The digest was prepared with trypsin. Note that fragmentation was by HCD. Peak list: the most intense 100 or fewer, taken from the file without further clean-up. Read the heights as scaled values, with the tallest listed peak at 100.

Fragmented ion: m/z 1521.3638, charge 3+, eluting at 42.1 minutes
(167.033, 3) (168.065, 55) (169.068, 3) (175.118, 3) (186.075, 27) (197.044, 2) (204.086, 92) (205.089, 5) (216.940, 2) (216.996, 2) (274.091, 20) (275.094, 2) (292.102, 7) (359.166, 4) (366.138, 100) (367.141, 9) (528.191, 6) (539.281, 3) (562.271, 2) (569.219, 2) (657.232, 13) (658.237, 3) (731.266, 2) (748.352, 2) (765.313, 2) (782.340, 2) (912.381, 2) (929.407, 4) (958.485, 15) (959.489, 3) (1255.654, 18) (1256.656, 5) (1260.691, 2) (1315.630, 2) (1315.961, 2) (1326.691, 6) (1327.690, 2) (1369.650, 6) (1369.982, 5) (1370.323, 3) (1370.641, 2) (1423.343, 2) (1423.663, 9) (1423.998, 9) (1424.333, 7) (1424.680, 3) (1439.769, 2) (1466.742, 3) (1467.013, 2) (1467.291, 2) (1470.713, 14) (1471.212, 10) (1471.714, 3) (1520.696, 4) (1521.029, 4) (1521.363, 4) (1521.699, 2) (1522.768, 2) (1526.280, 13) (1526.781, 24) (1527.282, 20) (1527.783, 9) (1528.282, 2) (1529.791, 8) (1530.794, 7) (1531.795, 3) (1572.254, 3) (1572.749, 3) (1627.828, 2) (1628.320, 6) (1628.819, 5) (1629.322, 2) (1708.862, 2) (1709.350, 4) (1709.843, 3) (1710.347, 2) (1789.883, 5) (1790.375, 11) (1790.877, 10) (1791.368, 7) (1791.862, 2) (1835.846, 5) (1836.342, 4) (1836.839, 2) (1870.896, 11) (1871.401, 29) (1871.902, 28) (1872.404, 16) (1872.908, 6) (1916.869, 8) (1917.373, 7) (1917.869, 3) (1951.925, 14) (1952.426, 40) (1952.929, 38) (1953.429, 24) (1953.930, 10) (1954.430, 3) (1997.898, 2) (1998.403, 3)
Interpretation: no peptide assigned
Neutral mass: 4561.070 Da